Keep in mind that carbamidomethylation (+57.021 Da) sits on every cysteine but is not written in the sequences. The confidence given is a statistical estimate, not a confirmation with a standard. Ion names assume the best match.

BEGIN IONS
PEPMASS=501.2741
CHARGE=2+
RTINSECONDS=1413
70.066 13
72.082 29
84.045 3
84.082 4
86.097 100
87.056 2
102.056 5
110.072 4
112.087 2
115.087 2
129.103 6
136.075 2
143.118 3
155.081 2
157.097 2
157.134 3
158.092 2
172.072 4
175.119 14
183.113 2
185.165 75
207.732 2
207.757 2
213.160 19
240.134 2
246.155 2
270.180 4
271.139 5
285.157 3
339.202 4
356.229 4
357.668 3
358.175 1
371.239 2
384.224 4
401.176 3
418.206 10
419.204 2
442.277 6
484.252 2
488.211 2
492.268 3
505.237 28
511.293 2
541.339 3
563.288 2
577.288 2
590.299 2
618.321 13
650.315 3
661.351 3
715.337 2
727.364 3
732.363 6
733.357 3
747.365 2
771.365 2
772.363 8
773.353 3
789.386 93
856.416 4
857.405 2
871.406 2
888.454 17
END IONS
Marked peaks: immonium V (72.082), immonium E-H2O (84.045), immonium L/I (86.097), immonium N (87.056), immonium E (102.056), immonium R-NH3 (112.087), int(VG-CO) (129.103), int(VG) (157.097), y1-NH3 (158.092), int(GN) (172.072), y1 (175.119), a2 (185.165), b2 (213.160), b3 (270.180), int(VGN) (271.139), int(GNL) (285.157), a4 (356.229), y7-NH3^2+ (358.175), b4 (384.224), y4-NH3 (401.176), y4 (418.206), y5-NH3 (488.211), precursor-H2O^2+ (492.268), y5 (505.237), y6 (618.321), y7-NH3 (715.337), y7 (732.363), y8-NH3 (772.363), y8 (789.386), y9 (888.454)
Assignment: IVGNLSGGER (high, 99%)
Modifications: none; Chemical formula: C41H72N14O15; Calculated mass: 1000.5302 Da; Error: +3.5 ppm; Intensity explained: 83%; Cleavages seen: 7 of 9; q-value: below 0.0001; Observed mass: 1000.534 Da; Stretches of unproven order: G7-E9

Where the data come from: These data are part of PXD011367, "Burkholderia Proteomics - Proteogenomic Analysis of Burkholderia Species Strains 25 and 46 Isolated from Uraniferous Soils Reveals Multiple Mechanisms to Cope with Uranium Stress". Species of origin: Burkholderia sp. H5.7(2011). Recorded for this sample: strain: SRS-46; genome: SAMN08567954; material: cells; treatment: untreated (no uranium); dose: 0 µM uranium; time: 1 day; medium: 4 M medium with 0.04% yeast extract. Proteins were digested with trypsin. The experiment used Q Exactive as its mass spectrometer.